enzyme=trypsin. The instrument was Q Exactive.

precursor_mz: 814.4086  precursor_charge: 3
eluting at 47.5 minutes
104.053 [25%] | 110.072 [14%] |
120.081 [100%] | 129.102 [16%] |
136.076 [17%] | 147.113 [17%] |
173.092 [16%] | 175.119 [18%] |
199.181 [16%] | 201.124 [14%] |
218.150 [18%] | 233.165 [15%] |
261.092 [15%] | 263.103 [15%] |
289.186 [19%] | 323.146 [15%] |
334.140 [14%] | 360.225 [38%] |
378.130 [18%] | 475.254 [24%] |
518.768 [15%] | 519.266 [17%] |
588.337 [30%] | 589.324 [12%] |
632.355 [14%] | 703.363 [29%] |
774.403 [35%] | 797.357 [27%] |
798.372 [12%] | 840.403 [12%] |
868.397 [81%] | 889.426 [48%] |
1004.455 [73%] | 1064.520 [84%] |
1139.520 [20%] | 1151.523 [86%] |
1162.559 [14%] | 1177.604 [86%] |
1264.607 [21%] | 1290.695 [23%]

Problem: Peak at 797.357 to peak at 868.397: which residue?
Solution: The match is alanine (A): gap 71.040, residue mass 71.037.

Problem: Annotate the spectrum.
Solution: 104.053 -> M immonium, 110.072 -> H immonium, 120.081 -> F immonium, 129.102 -> y1-H2O, 147.113 -> y1, 173.092 -> b2, 201.124 -> y2-NH3, 218.150 -> y2, 261.092 -> int ME, 263.103 -> int FD, 289.186 -> y3, 323.146 -> int GGHA, 360.225 -> y4, 378.130 -> int FDD, 475.254 -> y5, 588.337 -> y6, 703.363 -> y7, 774.403 -> y8, 797.357 -> b8, 840.403 -> a9, 868.397 -> b9, 889.426 -> y9, 1004.455 -> y10, 1064.520 -> b11, 1151.523 -> y11, 1177.604 -> b12, 1264.607 -> y12, 1290.695 -> b13

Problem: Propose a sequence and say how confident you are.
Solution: ATMELGGHAPVLIFDDADLDAAAK
Estimated confidence: very strong

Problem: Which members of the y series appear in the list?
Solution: y1, y2, y3, y4, y5, y6, y7, y8, y9, y10, y11 and y12.

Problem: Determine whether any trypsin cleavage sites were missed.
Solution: Count: 0.